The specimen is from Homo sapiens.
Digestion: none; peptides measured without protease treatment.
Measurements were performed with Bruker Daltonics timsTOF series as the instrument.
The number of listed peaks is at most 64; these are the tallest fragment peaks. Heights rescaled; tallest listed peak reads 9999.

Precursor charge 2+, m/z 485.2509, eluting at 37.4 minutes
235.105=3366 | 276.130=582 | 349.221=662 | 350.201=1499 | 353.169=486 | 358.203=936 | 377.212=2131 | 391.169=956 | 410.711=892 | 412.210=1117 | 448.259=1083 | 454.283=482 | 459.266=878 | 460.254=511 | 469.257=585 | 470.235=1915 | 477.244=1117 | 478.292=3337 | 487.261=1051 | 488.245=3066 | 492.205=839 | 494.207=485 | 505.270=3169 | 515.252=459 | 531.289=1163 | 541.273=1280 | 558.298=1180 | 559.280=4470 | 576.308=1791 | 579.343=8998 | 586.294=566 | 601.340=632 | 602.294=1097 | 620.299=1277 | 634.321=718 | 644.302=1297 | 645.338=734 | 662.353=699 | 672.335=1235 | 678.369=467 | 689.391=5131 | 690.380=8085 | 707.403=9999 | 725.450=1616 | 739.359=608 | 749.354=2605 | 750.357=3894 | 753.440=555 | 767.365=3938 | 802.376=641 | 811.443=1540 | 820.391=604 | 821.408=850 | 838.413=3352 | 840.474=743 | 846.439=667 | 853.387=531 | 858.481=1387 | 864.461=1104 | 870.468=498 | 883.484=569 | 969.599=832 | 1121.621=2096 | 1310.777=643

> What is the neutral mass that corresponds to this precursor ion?
Neutral mass = 2 × (m/z − 1.00728) = 968.487 Da.

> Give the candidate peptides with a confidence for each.
1. DFQTKFAL [99%]

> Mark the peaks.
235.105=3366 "a(2)+" | 276.130=582 "internal FQ" | 349.221=662 "unassigned" | 350.201=1499 "y(3)+" | 353.169=486 "unassigned" | 358.203=936 "internal QTK" | 377.212=2131 "internal TKF" | 391.169=956 "b(3)+" | 410.711=892 "b(7)-H2O++" | 412.210=1117 "unassigned" | 448.259=1083 "internal TKFA" | 454.283=482 "unassigned" | 459.266=878 "unassigned" | 460.254=511 "unassigned" | 469.257=585 "unassigned" | 470.235=1915 "unassigned" | 477.244=1117 "unassigned" | 478.292=3337 "y(4)+" | 487.261=1051 "unassigned" | 488.245=3066 "unassigned" | 492.205=839 "b(4)+" | 494.207=485 "unassigned" | 505.270=3169 "internal FQTK" | 515.252=459 "unassigned" | 531.289=1163 "unassigned" | 541.273=1280 "unassigned" | 558.298=1180 "unassigned" | 559.280=4470 "unassigned" | 576.308=1791 "unassigned" | 579.343=8998 "y(5)+" | 586.294=566 "unassigned" | 601.340=632 "unassigned" | 602.294=1097 "b(5)-H2O+" | 620.299=1277 "b(5)+" | 634.321=718 "unassigned" | 644.302=1297 "unassigned" | 645.338=734 "unassigned" | 662.353=699 "unassigned" | 672.335=1235 "unassigned" | 678.369=467 "unassigned" | 689.391=5131 "y(6)-H2O+" | 690.380=8085 "y(6)-NH3+" | 707.403=9999 "y(6)+" | 725.450=1616 "unassigned" | 739.359=608 "unassigned" | 749.354=2605 "b(6)-H2O+" | 750.357=3894 "b(6)-NH3+" | 753.440=555 "unassigned" | 767.365=3938 "b(6)+" | 802.376=641 "unassigned" | 811.443=1540 "unassigned" | 820.391=604 "b(7)-H2O+" | 821.408=850 "unassigned" | 838.413=3352 "b(7)+" | 840.474=743 "unassigned" | 846.439=667 "unassigned" | 853.387=531 "unassigned" | 858.481=1387 "unassigned" | 864.461=1104 "unassigned" | 870.468=498 "unassigned" | 883.484=569 "unassigned" | 969.599=832 "unassigned" | 1121.621=2096 "unassigned" | 1310.777=643 "unassigned"

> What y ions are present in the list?
y3, y4, y5 and y6.

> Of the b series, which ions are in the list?
b3, b4, b5, b6 and b7.